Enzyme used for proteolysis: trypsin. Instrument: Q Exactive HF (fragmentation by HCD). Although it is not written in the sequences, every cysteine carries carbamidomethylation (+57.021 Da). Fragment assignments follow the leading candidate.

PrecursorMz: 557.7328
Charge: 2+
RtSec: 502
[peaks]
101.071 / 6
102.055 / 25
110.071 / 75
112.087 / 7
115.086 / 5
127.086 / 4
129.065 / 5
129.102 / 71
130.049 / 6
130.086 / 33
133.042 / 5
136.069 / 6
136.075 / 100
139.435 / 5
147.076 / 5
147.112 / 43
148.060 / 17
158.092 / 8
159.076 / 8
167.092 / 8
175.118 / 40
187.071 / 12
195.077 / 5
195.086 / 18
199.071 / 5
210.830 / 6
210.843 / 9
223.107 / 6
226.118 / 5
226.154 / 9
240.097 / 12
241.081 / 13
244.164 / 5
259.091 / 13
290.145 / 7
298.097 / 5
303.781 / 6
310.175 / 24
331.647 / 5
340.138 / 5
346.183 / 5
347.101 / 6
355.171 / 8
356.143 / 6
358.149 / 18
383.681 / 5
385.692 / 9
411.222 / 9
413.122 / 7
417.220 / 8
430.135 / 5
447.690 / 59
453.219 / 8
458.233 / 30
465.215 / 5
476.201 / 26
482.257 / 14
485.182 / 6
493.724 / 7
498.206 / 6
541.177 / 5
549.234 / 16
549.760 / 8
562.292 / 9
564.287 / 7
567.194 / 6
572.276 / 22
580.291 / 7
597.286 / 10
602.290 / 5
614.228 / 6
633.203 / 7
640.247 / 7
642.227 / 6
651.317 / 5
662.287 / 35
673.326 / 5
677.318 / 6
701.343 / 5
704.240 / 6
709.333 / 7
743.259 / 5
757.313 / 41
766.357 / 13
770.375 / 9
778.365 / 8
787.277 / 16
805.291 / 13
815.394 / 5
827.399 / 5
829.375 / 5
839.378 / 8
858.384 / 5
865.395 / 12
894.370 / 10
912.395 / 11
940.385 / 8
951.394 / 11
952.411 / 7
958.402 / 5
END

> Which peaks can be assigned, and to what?
147.11	y1
310.18	y2
411.22	y3
482.26	y4
597.29	y5
757.31	y6
894.37	y7
447.69	y7++
951.39	y8
476.20	y8++
358.15	b3
633.20	b5
704.24	b6
805.29	b7
129.10	y1-H2O
130.09	y1-NH3
290.15	y5-H2O++
340.14	b3-H2O
787.28	b7-H2O
159.08	DA-CO internal
167.09	GH-CO internal
187.07	DA internal
195.09	GH internal
298.10	HC internal
347.10	CDA internal
413.12	HCD internal
110.07	Imm-H
133.04	Imm-C(cam)
136.08	Imm-Y

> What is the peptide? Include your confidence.
  YGHCDATYK (confidence 0.99)